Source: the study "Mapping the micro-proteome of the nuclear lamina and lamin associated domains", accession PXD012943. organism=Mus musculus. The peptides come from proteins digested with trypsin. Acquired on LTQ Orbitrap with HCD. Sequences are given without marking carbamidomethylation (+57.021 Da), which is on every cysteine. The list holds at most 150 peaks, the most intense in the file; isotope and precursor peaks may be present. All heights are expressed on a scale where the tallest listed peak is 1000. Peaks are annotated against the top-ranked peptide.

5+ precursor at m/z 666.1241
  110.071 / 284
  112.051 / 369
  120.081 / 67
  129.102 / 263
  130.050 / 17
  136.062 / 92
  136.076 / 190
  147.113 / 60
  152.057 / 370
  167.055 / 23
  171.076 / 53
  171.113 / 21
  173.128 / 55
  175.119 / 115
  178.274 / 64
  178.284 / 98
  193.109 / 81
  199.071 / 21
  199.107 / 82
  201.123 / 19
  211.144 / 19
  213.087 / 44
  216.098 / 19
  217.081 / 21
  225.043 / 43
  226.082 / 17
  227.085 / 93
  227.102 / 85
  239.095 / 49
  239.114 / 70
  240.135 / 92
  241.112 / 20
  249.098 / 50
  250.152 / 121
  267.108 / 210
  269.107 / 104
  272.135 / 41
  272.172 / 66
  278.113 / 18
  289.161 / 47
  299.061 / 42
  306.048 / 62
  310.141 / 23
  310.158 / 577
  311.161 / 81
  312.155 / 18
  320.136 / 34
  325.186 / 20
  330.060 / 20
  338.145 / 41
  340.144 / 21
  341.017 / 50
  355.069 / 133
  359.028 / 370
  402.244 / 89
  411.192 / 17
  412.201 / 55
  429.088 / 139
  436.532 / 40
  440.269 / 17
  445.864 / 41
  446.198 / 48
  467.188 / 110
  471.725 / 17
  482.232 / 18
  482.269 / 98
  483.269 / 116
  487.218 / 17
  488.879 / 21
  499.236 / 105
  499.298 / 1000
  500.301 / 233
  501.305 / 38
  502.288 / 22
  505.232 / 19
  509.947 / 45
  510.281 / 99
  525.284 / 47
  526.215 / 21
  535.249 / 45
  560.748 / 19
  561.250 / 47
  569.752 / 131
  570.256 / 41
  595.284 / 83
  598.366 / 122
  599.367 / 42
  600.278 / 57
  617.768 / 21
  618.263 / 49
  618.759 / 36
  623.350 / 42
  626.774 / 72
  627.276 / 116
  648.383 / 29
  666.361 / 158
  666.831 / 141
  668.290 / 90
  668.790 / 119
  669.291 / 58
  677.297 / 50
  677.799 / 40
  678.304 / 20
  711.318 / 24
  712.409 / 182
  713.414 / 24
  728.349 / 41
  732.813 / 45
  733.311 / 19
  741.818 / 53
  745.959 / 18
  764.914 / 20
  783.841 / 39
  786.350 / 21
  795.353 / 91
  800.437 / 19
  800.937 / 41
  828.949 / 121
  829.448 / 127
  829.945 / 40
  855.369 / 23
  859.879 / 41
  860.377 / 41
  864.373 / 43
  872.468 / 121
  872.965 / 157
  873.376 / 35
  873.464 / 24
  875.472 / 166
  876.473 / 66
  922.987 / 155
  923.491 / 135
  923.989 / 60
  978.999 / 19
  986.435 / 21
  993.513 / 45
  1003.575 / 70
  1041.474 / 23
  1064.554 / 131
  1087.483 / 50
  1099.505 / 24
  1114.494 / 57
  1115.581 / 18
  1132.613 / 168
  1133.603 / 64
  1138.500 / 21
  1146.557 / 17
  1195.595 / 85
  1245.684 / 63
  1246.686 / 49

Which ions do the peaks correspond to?
175.12: y1 | 289.16: y2 | 402.24: y3 | 499.30: y4 | 250.15: y4(2+) | 598.37: y5 | 712.41: y6 | 875.47: y7 | 1003.58: y8 | 502.29: y8(2+) | 1132.61: y9 | 1245.68: y10 | 623.35: y10(2+) | 800.44: y11(2+) | 828.95: y12(2+) | 872.47: y13(2+) | 922.99: y14(2+) | 267.11: b2 | 338.15: b3 | 467.19: b4 | 595.28: b5 | 411.19: b7(2+) | 505.23: b9(2+) | 1138.50: b10 | 569.75: b10(2+) | 626.77: b11(2+) | 677.30: b12(2+) | 741.82: b13(2+) | 864.37: b16(2+) | 272.14: y2-NH3 | 482.27: y4-NH3 | 1115.58: y9-NH3 | 979.00: y15-NH3(2+) | 249.10: b2-H2O | 320.14: b3-H2O | 560.75: b10-H2O(2+) | 617.77: b11-H2O(2+) | 618.26: b11-NH3(2+) | 668.29: b12-H2O(2+) | 668.79: b12-NH3(2+) | 732.81: b13-H2O(2+) | 855.37: b16-H2O(2+) | 239.11: a2 | 199.07: internal SE-H2O | 199.11: internal PE-CO | 211.14: internal PL | 216.10: internal NT | 217.08: internal SE | 227.10: internal PE | 278.11: internal YN | 325.19: internal PLN | 412.20: internal GK[Biotin] | 499.24: internal SGK[Biotin] | 525.28: internal GK[Biotin]I | 535.25: internal EKYN | 600.28: internal TSGK[Biotin] | 110.07: imm H | 136.08: imm Y | 500.30: y4+i | 501.31: y4+2i | 570.26: b10(2+)+i | 599.37: y5+i | 618.76: b11-NH3(2+)+i | 669.29: b12-NH3(2+)+i | 677.80: b12(2+)+i | 678.30: b12(2+)+2i | 713.41: y6+i | 733.31: b13-H2O(2+)+i | 829.45: y12(2+)+i | 829.95: y12(2+)+2i | 872.97: y13(2+)+i | 873.46: y13(2+)+2i | 876.47: y7+i | 923.49: y14(2+)+i | 923.99: y14(2+)+2i | 1246.69: y10+i

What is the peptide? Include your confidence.
HEAEKPETSENTETSGK[Biotin]IEKYNVPLNR (confidence 90%)

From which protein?
LIM domain and actin-binding protein 1 (Lima1, Q9ERG0), residues 170 to 196.

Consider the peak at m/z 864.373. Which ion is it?
Peak at m/z 864.373, assigned b16(2+): the first 16 residues (HEAEKPETSENTETSG), charge 2+.

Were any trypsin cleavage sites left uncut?
Number missed: 1, directly after K20.